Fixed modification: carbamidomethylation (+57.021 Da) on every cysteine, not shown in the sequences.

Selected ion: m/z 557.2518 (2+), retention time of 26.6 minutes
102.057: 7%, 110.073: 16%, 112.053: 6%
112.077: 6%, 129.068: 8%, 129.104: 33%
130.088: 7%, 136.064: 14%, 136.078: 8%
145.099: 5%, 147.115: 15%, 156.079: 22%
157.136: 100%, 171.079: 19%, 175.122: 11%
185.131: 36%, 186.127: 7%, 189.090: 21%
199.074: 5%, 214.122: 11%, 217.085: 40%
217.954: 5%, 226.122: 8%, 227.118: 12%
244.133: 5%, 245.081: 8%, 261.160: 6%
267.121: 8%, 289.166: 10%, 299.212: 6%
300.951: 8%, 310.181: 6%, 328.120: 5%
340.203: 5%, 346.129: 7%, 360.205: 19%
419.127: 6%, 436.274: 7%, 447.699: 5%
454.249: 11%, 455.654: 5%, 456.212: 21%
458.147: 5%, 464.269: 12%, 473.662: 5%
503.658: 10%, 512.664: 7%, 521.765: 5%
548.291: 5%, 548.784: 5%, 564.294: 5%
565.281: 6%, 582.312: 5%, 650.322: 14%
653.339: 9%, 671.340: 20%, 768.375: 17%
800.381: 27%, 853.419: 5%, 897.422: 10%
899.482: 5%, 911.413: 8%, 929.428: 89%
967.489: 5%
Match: TDEDAQNLAH (very high, 99%)
Modified residues: none
Elemental formula: C44H68N14O20
Monoisotopic mass: 1112.4734 Da
Intensity explained: 22%
Backbone bonds with an ion: 7 of 9
Residues whose order the peaks leave open: T1-D2, D4-A5
Peak assignments:
102.057: 7% = imm E, 110.073: 16% = imm H, 112.053: 6% = unassigned
112.077: 6% = unassigned, 129.068: 8% = unassigned, 129.104: 33% = unassigned
130.088: 7% = unassigned, 136.064: 14% = unassigned, 136.078: 8% = unassigned
145.099: 5% = unassigned, 147.115: 15% = unassigned, 156.079: 22% = y1
157.136: 100% = unassigned, 171.079: 19% = unassigned, 175.122: 11% = unassigned
185.131: 36% = unassigned, 186.127: 7% = unassigned, 189.090: 21% = a2
199.074: 5% = b2-H2O, 214.122: 11% = unassigned, 217.085: 40% = b2
217.954: 5% = unassigned, 226.122: 8% = unassigned, 227.118: 12% = y2
244.133: 5% = unassigned, 245.081: 8% = unassigned, 261.160: 6% = unassigned
267.121: 8% = unassigned, 289.166: 10% = unassigned, 299.212: 6% = unassigned
300.951: 8% = unassigned, 310.181: 6% = unassigned, 328.120: 5% = b3-H2O
340.203: 5% = y3, 346.129: 7% = b3, 360.205: 19% = unassigned
419.127: 6% = unassigned, 436.274: 7% = unassigned, 447.699: 5% = unassigned
454.249: 11% = y4, 455.654: 5% = unassigned, 456.212: 21% = unassigned
458.147: 5% = unassigned, 464.269: 12% = unassigned, 473.662: 5% = unassigned
503.658: 10% = unassigned, 512.664: 7% = unassigned, 521.765: 5% = unassigned
548.291: 5% = unassigned, 548.784: 5% = unassigned, 564.294: 5% = unassigned
565.281: 6% = y5-NH3, 582.312: 5% = y5, 650.322: 14% = unassigned
653.339: 9% = unassigned, 671.340: 20% = unassigned, 768.375: 17% = y7
800.381: 27% = unassigned, 853.419: 5% = unassigned, 897.422: 10% = y8
899.482: 5% = unassigned, 911.413: 8% = unassigned, 929.428: 89% = unassigned
967.489: 5% = unassigned

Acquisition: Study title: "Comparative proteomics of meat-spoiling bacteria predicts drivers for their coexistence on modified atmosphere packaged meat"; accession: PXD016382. Sample details: material: bacterial cells; medium: meat simulation medium; time: exponential growth phase. The digesting enzyme was trypsin. The fragmentation method was HCD, and the measurements were made on Q Exactive HF-X.